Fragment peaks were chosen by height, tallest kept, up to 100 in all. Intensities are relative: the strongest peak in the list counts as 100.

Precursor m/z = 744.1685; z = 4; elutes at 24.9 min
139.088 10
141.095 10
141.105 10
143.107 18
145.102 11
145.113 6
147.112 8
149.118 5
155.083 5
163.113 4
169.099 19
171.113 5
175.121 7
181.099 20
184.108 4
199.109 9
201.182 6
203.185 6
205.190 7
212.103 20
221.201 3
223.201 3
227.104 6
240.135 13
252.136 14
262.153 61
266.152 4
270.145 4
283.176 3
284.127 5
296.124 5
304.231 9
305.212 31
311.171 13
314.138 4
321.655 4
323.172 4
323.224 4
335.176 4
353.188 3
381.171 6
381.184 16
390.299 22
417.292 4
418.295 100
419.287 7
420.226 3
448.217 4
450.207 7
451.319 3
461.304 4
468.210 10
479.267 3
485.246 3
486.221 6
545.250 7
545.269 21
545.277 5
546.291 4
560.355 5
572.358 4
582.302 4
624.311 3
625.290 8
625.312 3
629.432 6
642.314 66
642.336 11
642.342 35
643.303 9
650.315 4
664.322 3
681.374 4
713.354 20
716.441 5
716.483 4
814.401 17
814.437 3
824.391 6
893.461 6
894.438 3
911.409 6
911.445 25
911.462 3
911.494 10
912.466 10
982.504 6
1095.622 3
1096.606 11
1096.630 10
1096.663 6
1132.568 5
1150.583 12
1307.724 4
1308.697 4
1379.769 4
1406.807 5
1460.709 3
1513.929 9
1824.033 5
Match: (itraq8)-IPGPESPVK(itraq8)PNVPAAPTAPPADSR
ID confidence: 99%
Modified residues: an iTRAQ 8-plex tag on the N-terminus and an iTRAQ 8-plex tag on K9
Formula: C119[13C]14H217N35[15N]2O39
Error: -3.2 ppm
Backbone bonds with an ion: 12 of 23
Species: Felis catus
Matched peaks: 175.12: y1 | 240.14: int PAA | 252.14: int PGP | 262.15: y2 | 266.15: int APP | 270.15: int APT | 284.13: int GPE | 296.12: int PES-H2O | 305.21: tag ion | 311.17: int PNV | 314.14: int PES | 390.30: a1 | 418.30: b1 | 448.22: y4 | 468.21: int PGPES | 545.27: y5 | 624.31: y6-H2O | 625.29: y6-NH3 | 629.43: int PVK(itraq8) | 642.31: y6 | 713.35: y7 | 814.40: y8 | 893.46: y9-H2O | 894.44: y9-NH3 | 911.46: y9 | 982.50: y10 | 1132.57: y12-H2O | 1150.58: y12 | 1513.93: b9

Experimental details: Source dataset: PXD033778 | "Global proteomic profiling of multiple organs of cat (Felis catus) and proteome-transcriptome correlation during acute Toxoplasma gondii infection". Organism(s): Felis catus. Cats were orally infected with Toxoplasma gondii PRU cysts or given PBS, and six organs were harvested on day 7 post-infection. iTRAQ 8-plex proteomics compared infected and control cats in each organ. Proteolysis was carried out with trypsin. Note that the instrument was TripleTOF 5600.